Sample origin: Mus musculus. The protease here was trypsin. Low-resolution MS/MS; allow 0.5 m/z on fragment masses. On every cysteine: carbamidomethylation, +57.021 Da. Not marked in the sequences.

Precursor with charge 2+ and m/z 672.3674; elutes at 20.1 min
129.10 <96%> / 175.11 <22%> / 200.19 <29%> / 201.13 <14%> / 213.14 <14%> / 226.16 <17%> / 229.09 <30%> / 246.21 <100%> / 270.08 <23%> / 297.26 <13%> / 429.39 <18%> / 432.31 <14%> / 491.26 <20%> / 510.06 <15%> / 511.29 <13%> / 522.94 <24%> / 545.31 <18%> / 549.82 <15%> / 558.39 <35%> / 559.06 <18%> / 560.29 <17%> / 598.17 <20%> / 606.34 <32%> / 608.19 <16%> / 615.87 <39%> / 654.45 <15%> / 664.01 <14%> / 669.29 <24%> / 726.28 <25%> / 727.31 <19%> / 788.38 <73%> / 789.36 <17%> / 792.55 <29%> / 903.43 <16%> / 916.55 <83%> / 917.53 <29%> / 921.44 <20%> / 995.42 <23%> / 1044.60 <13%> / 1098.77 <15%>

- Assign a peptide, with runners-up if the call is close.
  {"IDAKKDQLADAR": 0.99}

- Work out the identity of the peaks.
  246.21 is y2 | 916.55 is y8 | 788.38 is y7 | 615.87 is y11++ | 558.39 is y10++ | 229.09 is b2 | 917.53 is y8 isotope | 522.94 is y9++ | 175.11 is y1 | 545.31 is y5 | 789.36 is y7 isotope | 432.31 is y4 | 1044.60 is y9